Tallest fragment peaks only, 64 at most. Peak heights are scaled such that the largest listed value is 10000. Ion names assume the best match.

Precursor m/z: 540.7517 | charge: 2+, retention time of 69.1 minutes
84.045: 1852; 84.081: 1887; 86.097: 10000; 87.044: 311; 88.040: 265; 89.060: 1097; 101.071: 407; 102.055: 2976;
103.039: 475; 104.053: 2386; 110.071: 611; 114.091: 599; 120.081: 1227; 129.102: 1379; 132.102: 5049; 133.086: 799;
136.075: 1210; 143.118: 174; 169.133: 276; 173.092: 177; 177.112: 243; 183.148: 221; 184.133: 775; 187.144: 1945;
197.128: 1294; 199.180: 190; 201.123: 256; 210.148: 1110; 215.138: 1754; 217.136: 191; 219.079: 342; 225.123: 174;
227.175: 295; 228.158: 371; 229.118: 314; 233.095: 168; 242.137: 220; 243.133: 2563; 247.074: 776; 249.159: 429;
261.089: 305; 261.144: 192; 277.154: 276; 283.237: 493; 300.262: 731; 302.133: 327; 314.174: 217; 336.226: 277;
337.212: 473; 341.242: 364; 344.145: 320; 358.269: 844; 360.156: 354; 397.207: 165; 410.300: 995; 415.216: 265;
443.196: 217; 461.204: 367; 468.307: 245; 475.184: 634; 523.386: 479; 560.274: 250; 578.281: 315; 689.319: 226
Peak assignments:
- imm(E-H2O), 84.05
- imm(L/I), 86.10
- imm(D), 88.04
- imm(E), 102.06
- imm(M), 104.05
- y1-H2O, 114.09
- y1, 132.10
- a2, 187.14
- b2-H2O, 197.13
- DL-CO internal, 201.12
- b2, 215.14
- MD-CO internal, 219.08
- DL internal, 229.12
- ME-CO internal, 233.10
- y2-H2O, 243.13
- MD internal, 247.07
- ME internal, 261.09
- y2, 261.14
- DLD internal, 344.15
- LMD internal, 360.16
- b4-H2O, 443.20
- b4, 461.20
- MDLD internal, 475.18
- b6, 689.32
First choice: TLMDLDMEL (0.98)
Formula: C45H77N9O17S2; Monoisotopic mass: 1079.4879 Da; Mass error: +0.9 ppm; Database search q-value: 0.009; Protein: Heat shock factor protein 4 (HSF4, Q9ULV5)

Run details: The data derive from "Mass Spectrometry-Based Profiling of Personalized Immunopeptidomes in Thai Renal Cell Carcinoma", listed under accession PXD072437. Species: Homo sapiens. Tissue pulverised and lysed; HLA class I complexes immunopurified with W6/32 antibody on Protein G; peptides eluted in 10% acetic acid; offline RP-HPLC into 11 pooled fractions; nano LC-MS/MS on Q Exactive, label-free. Sample details: material: kidney tumour tissue; clinical group: renal cell carcinoma; extract: HLA class I immunopeptides (W6/32 immunoprecipitation); fraction: 9. The samples were not digested with a protease. The data come from Q Exactive HF.